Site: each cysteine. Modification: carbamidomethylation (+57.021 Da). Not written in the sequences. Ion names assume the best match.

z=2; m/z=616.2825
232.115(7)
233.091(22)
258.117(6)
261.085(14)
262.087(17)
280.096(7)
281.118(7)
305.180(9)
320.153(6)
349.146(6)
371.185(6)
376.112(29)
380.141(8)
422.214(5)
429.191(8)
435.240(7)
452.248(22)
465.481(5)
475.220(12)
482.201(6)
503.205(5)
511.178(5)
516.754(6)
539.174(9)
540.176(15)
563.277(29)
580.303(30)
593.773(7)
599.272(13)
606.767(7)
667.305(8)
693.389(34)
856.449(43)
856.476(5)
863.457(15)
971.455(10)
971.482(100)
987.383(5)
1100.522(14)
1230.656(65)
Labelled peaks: y8 971.482 | y7 856.449 | y6 693.389 | y5 580.303 | b3 376.112 | y5-NH3 563.277 | y4 452.248 | a2 233.091 | b2 261.085 | y9 1100.522 | b4 539.174 | y3 305.180 | a4 511.178
Hits:
* MEDYIQFSAK - 99%
Molecular formula: C55H82N12O18S
Precursor mass error: -7.0 ppm
Bond coverage: 7 of 9
Order not fixed by the main ion series: S8-K10

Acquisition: Digestion: trypsin.